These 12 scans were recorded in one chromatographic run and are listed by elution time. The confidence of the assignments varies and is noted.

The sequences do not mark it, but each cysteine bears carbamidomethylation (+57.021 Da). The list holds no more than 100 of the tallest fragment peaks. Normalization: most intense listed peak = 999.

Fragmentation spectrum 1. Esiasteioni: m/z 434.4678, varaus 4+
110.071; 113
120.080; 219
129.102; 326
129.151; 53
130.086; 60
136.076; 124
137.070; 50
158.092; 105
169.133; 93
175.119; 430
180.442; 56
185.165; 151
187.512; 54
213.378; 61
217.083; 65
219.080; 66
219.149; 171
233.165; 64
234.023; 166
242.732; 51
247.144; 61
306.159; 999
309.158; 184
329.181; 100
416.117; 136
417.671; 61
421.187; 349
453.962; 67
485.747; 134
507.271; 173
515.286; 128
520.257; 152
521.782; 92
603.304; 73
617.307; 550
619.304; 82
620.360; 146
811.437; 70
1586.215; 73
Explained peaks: 175.119: y1 +R, 306.159: y2 +M, 421.187: y3 +D, 520.257: y4 +V, 617.307: y5 +P, 309.158: y5^2, 515.286: b5, 158.092: y1-NH3, 485.747: b9-NH3^2
First choice: KGTLDKETNMPVDMR, probability 90%
Modifications: none
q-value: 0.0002

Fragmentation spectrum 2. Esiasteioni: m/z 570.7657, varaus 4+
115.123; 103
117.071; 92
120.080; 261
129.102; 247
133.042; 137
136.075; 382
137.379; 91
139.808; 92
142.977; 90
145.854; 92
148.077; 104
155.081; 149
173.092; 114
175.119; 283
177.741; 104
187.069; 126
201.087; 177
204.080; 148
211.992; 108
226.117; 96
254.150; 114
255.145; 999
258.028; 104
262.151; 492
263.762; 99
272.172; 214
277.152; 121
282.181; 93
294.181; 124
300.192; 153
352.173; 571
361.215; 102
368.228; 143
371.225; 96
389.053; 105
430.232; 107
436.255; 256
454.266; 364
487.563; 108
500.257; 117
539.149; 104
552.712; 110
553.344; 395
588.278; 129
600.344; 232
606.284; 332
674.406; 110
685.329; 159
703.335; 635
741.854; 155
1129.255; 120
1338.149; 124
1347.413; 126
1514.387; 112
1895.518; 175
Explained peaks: 175.119: y1 +R, 262.151: y2 +S, 606.284: y6, 703.335: y7 +P, 352.173: y7^2, 588.278: y6-H2O, 685.329: y7-H2O, 254.150: internal GVP, 136.075: imm. Y
First choice: KYVYNYEAESSSGVPGTADSR, probability 60%

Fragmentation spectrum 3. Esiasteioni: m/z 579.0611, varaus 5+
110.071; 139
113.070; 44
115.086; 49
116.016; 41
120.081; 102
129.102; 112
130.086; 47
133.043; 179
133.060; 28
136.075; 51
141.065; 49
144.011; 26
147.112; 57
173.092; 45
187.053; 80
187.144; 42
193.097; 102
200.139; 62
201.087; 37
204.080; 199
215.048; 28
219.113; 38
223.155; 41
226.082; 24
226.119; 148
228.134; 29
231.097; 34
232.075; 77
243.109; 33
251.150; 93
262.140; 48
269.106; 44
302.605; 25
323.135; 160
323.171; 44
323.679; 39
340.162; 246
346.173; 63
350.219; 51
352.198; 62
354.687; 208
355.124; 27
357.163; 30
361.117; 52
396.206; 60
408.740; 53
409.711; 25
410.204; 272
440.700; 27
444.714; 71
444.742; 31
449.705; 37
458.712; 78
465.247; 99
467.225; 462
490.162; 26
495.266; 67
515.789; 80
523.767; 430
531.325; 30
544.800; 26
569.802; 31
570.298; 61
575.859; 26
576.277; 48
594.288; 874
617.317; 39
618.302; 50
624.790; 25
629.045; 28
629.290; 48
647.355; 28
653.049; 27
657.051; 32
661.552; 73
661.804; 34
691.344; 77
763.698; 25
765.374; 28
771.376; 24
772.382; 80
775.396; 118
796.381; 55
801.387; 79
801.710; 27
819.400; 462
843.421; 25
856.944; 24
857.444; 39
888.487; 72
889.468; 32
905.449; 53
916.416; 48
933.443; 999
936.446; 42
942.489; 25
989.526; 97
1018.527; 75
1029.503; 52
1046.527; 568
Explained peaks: 147.112: y1 +K, 262.140: y2 +D, 531.325: y4 +RL, 323.679: y5^2 +D, 775.396: y6 +E, 888.487: y7 +L, 444.742: y7^2, 989.526: y8 +T, 495.266: y8^2, 544.800: y9^2 +V, 856.944: y14^2, 617.317: y15^3 +H, 232.075: b2 +CA, 361.117: b3 +E, 490.162: b4 +E, 129.102: y1-H2O, 130.086: y1-NH3, 133.043: a1, 204.080: a2, 110.071: imm. H, 120.081: imm. F, 857.444: y14^2 13C
First choice: CAEENCFMHHTEKEVTLEDRLDK, probability 99%
Modifications: only the fixed ones
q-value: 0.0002

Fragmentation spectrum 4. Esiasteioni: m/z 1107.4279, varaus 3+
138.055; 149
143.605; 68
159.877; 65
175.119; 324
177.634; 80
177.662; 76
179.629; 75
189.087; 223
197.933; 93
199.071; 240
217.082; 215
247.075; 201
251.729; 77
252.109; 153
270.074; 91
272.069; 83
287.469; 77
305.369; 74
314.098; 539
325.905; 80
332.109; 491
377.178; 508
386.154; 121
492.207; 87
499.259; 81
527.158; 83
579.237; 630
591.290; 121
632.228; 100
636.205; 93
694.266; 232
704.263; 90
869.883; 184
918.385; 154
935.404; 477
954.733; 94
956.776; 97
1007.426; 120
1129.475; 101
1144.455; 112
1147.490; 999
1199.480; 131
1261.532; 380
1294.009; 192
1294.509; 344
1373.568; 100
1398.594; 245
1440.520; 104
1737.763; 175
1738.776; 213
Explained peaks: 175.119: y1 +R, 377.178: y3 +SD, 492.207: y4 +D, 579.237: y5 +S, 694.266: y6 +D, 935.404: y8 +QL, 1147.490: y10 +PD, 1261.532: y11 +N, 1398.594: y12 +H, 1737.763: y15 +PLE, 1294.009: y22^2, 217.082: b2 +DT, 332.109: b3 +D, 918.385: y8-NH3, 1129.475: y10-H2O, 1199.480: y20-NH3^2, 199.071: b2-H2O, 314.098: b3-H2O, 189.087: a2, 247.075: internal DM, 252.109: internal HN, 591.290: internal PLEHN, 1294.509: y22^2 13C, 1738.776: y15 13C
First choice: DTDMDGVGDQCDNCPLEHNPDQLDSDSDR, probability 90%
Modifications: only the fixed ones
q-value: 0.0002

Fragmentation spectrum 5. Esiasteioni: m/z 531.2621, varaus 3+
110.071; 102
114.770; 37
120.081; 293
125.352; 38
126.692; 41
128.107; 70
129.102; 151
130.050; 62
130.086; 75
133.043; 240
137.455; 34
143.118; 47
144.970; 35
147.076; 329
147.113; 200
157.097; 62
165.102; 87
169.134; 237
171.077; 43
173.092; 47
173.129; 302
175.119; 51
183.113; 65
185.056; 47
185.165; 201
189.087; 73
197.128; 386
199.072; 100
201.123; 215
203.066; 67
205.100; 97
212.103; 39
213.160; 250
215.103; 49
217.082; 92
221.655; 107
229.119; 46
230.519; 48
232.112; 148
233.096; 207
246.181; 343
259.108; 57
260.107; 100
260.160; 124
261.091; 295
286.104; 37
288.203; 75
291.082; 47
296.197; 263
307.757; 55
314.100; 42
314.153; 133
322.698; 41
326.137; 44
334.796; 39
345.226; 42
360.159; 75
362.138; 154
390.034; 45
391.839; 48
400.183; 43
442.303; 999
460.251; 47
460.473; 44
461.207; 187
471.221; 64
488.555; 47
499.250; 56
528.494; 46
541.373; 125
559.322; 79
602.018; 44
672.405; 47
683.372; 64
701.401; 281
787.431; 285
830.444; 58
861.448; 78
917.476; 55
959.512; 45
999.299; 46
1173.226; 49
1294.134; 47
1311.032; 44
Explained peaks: 147.113: y1 +K, 246.181: y2 +V, 173.129: y3^2 +V, 442.303: y4 +P, 221.655: y4^2, 541.373: y5 +V, 701.401: y6 +C, 830.444: y7 +E, 201.123: b2 +VT, 129.102: y1-H2O, 130.086: y1-NH3, 183.113: b2-H2O, 296.197: internal VPV, 133.043: imm. C(cam)
First choice: VTM(+15.99)EVDAECVPVVK, probability 99%
Modifications: oxidation on M3
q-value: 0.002
Likely interfering peptide: FQDLVDAVR, 2+, precursor 531.78. Ions: 175.119: y1, 345.226: y3, 460.251: y4, 559.322: y5, 672.405: y6, 787.431: y7

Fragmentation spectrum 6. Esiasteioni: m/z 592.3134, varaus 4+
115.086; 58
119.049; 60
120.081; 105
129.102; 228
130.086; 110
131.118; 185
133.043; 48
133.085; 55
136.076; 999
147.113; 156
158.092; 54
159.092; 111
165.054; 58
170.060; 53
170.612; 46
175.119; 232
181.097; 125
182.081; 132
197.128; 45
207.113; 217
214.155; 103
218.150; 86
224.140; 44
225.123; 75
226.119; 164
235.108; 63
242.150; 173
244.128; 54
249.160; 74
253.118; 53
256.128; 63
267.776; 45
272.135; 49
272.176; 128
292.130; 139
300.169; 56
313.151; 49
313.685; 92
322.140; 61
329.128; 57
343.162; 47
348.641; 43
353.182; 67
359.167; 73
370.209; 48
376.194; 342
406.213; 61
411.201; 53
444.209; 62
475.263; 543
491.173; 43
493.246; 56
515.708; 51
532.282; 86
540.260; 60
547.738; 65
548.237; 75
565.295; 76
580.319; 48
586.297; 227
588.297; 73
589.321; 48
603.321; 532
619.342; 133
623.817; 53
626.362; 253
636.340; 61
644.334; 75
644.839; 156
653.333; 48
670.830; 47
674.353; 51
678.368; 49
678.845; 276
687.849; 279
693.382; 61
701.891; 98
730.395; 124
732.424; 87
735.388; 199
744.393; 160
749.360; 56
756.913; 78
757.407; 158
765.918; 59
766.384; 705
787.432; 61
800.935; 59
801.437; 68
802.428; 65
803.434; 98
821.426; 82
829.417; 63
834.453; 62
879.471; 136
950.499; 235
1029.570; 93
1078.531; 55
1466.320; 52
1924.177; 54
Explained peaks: 175.119: y1 +R, 376.194: y3 +SN, 475.263: y4 +V, 603.321: y5 +Q, 766.384: y6 +Y, 879.471: y7 +I, 300.169: b2 +WL, 565.295: b4 +QH, 693.382: b5 +K, 644.334: b11^2, 687.849: b12^2 +S, 744.393: b13^2 +L, 800.935: b14^2 +I, 158.092: y1-NH3, 272.135: y2-NH3, 359.167: y3-NH3, 586.297: y5-NH3, 749.360: y6-NH3, 411.201: b3-NH3, 678.845: b12-H2O^2, 735.388: b13-H2O^2, 272.176: a2, 214.155: internal LQ-CO, 226.119: internal PQ, 242.150: internal LQ, 292.130: internal YQ, 313.151: internal QSP, 136.076: imm. Y, 159.092: imm. W, 801.437: b14^2 13C
First choice: WLQHKPGQSPQSLIYQVSNR, probability 99%
Modifications: none
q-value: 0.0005
Likely interfering peptide: AYSMLTITER, 2+, precursor 592.80. Ions: 235.108: b2, 322.140: b3, 619.342: y5, 732.424: y6, 950.499: y8

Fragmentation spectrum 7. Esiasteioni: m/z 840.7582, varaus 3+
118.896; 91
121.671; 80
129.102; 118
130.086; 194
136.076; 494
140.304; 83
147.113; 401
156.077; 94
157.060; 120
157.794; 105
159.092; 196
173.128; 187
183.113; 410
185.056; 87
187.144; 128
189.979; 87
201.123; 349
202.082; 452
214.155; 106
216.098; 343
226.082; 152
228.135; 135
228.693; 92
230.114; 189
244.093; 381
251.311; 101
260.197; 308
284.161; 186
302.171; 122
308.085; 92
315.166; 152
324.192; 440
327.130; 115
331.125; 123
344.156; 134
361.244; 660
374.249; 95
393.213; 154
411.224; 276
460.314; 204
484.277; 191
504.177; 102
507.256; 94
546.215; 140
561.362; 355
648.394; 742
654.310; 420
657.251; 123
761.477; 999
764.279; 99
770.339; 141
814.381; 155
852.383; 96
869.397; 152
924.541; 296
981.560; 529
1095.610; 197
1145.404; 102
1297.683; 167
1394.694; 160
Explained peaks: 147.113: y1 +K, 260.197: y2 +I, 361.244: y3 +T, 460.314: y4 +V, 561.362: y5 +T, 648.394: y6 +S, 761.477: y7 +L, 924.541: y8 +Y, 981.560: y9 +G, 1095.610: y10 +N, 324.192: b3 +(-17.03)-QVL, 411.224: b4 +S, 654.310: b6 +NE, 869.397: b8 +NT, 129.102: y1-H2O, 130.086: y1-NH3, 393.213: b4-H2O, 507.256: b5-H2O, 183.113: a2, 173.128: internal LS-CO, 201.123: internal LS, 202.082: internal SN, 216.098: internal NT, 226.082: internal NE-H2O, 228.135: internal LN, 230.114: internal TQ, 244.093: internal NE, 284.161: internal LST-H2O, 302.171: internal LST, 315.166: internal LSN, 331.125: internal SNE, 344.156: internal NTQ, 136.076: imm. Y
First choice: (-17.03)-QVLSNENTQLNSNNGYLSTVTIK, probability 99%
Modifications: cyclisation to pyroglutamate on the N-terminus
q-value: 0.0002

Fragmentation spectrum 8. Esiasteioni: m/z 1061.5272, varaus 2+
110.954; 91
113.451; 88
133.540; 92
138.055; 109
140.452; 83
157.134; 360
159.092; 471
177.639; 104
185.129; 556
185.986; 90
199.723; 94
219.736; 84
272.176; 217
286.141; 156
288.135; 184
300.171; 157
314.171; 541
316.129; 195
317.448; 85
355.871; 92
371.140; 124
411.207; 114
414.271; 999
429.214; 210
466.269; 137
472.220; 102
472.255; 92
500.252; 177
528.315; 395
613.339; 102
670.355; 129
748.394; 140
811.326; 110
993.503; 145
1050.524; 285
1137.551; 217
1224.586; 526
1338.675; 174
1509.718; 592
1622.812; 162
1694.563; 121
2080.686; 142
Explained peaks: 414.271: y4, 528.315: y5 +N, 748.394: y7 +GY, 993.503: y10 +GST, 1050.524: y11 +G, 1137.551: y12 +S, 1224.586: y13 +S, 1509.718: y16 +GDI, 1622.812: y17 +L, 185.129: b2 +AL, 314.171: b3 +E, 500.252: b4 +W, 613.339: b5 +L, 670.355: b6 +G, 157.134: a2, 472.255: a4, 272.176: internal WL-CO, 286.141: internal LGD, 288.135: internal EW-CO, 300.171: internal WL, 316.129: internal EW, 429.214: internal LEW, 472.220: internal WLGD, 159.092: imm. W
First choice: ALEWLGDISSGGSTGYNPGLK, probability 99%
Modifications: none
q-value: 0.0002

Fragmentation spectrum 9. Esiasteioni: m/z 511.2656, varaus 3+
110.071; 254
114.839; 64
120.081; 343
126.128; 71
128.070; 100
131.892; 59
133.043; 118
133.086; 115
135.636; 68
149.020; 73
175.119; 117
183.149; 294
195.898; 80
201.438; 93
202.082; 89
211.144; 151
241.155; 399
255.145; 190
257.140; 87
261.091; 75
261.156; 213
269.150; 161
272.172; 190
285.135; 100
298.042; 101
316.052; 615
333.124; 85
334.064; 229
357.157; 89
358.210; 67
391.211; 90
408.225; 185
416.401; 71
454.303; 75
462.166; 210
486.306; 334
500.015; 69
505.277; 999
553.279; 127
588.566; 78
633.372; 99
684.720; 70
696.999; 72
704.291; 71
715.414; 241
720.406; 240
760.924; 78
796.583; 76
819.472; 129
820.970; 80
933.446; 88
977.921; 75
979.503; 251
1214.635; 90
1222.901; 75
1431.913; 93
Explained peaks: 261.156: y3 +GGK, 408.225: y4 +F, 505.277: y5 +P, 715.414: y7 +PL, 358.210: y7^2, 202.082: b2 +NS, 333.124: b3 +M, 462.166: b4 +E, 704.291: b6 +IE, 120.081: imm. F
First choice: NSMEIEIPLPFGGK, probability 99%
Modifications: none
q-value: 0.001

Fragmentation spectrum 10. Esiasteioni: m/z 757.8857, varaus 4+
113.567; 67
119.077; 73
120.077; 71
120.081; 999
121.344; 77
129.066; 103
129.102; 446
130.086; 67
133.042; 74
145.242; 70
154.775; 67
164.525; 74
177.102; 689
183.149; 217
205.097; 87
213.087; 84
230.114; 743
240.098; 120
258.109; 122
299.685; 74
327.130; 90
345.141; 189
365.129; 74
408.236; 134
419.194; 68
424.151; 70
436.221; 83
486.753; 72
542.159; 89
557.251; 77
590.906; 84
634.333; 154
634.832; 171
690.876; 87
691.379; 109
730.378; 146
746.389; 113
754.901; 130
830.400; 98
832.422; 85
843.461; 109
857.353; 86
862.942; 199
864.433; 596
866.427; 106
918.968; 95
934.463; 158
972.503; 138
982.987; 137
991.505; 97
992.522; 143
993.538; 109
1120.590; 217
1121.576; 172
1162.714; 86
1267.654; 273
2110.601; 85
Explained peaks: 436.221: y4, 864.433: y8, 992.522: y9 +K, 1120.590: y11 +GA, 1267.654: y12 +F, 634.333: y12^2, 690.876: y13^2 +L, 754.901: y14^2 +Q, 862.942: y16^2 +SE, 991.505: y18^2 +EQ, 1121.576: y20^2 +FL, 205.097: b2 +GF, 934.463: b8, 129.102: y1-H2O, 130.086: y1-NH3, 419.194: y4-NH3, 746.389: y14-NH3^2, 982.987: y18-NH3^2, 177.102: a2, 129.066: internal GA, 230.114: internal EQ-CO, 240.098: internal EQ-H2O, 258.109: internal EQ, 327.130: internal EQS-H2O, 345.141: internal EQS, 730.378: internal PIKEDF, 120.081: imm. F, 634.832: y12^2 13C, 691.379: y13^2 13C
First choice: GFPIKEDFLEQSEQLFGAKPMSLTGMK, probability 90%
Modifications: none
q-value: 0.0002

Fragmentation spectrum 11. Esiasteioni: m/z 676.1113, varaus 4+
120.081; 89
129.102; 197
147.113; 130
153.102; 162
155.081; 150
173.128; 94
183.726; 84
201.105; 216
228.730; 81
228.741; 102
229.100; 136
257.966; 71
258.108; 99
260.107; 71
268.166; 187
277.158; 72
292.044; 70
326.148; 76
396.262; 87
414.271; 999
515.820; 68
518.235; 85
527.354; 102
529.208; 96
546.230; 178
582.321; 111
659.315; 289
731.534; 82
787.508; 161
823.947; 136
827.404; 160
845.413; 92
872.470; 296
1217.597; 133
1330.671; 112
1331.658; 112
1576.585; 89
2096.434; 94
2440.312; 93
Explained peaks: 147.113: y1 +K, 414.271: y4 +PGL, 527.354: y5 +I, 787.508: y7 +FI, 515.820: y9^2 +DK, 823.947: y14^2, 872.470: y15^2 +P, 326.148: b3 +NPN, 546.230: b5 +GY, 659.315: b6 +L, 845.413: b8 +VS, 129.102: y1-H2O, 396.262: y4-H2O, 529.208: b5-NH3, 827.404: b8-H2O, 518.235: a5, 155.081: internal PG, 201.105: internal PM-CO, 229.100: internal PM, 258.108: internal QE, 260.107: internal MQ, 268.166: internal IPG, 120.081: imm. F
First choice: NPNGYLVSIPMQELDDKFIIPGLK, probability 90%
Modifications: none
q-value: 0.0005

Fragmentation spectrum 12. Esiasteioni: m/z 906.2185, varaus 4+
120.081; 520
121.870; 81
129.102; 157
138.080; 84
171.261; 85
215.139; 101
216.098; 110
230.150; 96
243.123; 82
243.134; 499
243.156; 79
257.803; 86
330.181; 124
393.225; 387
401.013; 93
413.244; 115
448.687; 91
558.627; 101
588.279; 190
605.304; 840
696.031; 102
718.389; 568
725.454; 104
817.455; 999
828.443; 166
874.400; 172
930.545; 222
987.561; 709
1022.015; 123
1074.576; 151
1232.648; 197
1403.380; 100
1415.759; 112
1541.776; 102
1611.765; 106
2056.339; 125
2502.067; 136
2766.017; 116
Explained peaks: 393.225: y3 +FAR, 605.304: y5 +PD, 718.389: y6 +I, 817.455: y7 +V, 930.545: y8 +I, 987.561: y9 +G, 1232.648: y11 +NM, 243.134: b2 +LE, 413.244: b4 +VA, 874.400: b8, 1541.776: b14, 1022.015: b19^2, 588.279: y5-NH3, 215.139: a2, 216.098: internal TN, 230.150: internal TK, 120.081: imm. F
First choice: LEVADM(+15.99)QAELVTKPSVSVEFVTNMGIVIPDFAR, probability 90%
Modifications: oxidation on M6
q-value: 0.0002

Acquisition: Digestion protease: trypsin. Instrument = Q Exactive.